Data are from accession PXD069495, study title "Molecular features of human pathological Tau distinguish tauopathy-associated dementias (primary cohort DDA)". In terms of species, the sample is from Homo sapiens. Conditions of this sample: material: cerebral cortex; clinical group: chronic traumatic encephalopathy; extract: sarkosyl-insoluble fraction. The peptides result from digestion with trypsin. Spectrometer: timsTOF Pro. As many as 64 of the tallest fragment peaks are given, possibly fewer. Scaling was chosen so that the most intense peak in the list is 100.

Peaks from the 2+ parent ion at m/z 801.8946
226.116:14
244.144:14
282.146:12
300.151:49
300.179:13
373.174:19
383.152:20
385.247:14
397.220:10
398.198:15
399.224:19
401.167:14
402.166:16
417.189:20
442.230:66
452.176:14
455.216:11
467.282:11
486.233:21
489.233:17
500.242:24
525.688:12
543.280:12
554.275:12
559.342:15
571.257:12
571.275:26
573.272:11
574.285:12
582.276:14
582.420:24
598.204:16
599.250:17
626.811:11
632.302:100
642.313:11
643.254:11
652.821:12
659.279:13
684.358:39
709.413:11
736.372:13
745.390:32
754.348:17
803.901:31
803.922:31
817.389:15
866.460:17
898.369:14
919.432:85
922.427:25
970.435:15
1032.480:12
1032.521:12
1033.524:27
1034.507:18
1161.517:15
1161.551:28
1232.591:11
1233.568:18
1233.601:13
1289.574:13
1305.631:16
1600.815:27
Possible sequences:
  AVEAAELC(pam)LEQNNK	confident
Modifications: propionamide on C8; Theoretical neutral mass: 1601.7719 Da; Bond coverage: 7 of 13; Source protein: Uroporphyrinogen-III synthase (Mgu, P10746); Neutral mass: 1601.775 Da
Assigned peaks: [(632.302, "y5"), (919.432, "y7"), (442.230, "b5"), (300.151, "b3"), (684.358, "b7"), (745.390, "y6"), (1161.551, "y9"), (571.275, "b6"), (486.233, "y4-NH3"), (401.167, "int EAAE"), (1233.601, "y10 M+1"), (543.280, "a6"), (282.146, "b3-H2O"), (1032.521, "y8"), (1232.591, "y10")]